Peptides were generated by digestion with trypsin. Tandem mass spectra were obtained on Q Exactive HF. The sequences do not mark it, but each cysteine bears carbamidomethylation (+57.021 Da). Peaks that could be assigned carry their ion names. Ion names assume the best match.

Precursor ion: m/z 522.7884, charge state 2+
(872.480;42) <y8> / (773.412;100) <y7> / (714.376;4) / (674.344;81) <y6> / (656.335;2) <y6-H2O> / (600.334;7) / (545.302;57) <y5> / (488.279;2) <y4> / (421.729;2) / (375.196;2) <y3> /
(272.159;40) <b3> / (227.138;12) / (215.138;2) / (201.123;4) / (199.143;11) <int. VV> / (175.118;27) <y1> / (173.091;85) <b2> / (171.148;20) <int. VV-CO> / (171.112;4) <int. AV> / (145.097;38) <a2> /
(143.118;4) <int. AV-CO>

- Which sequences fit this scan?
  TAVVEGLAQ[Deamidated]R
ID confidence: high, 98%

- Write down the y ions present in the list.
  y1, y3, y4, y5, y6, y7 and y8.

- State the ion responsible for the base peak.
  That's y7 at m/z 773.412, in other words the last 7 residues (VEGLAQR), charge 1+.

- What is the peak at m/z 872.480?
  m/z 872.480, ion y8, the last 8 residues (VVEGLAQR), charge 1+.